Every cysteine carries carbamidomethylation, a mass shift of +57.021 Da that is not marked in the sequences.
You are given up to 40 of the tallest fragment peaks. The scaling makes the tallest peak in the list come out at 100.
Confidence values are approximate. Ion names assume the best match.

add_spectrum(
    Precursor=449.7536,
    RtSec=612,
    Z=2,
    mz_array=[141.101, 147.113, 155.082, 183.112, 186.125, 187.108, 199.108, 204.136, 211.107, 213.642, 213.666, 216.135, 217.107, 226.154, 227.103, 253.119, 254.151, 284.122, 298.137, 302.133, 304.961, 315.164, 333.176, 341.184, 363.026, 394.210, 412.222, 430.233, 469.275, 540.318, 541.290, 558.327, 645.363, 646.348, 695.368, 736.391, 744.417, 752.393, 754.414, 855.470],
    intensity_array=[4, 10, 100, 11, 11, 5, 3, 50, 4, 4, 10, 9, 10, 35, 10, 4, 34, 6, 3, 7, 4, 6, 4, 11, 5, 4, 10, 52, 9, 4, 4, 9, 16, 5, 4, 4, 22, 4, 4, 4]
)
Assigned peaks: y1 +K at 147.11; y2 +G at 204.14; b5 at 541.29; b7 +PG at 695.37; b8 +G at 752.39; y2-H2O at 186.13; y2-NH3 at 187.11; y4-NH3 at 341.18
Top candidate: EANLIPGGK
Confidence: 50%
Neutral mass: 897.493 Da

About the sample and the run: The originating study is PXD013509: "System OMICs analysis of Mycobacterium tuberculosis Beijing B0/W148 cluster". Sampled organism(s): Mycobacterium tuberculosis. Sample details: material: cells; medium: Middlebrook 7H9 with OADC; extract: whole-cell lysate, in-gel trypsin digest. Digestion of the proteins employed trypsin. Tandem mass spectra were obtained on Q Exactive.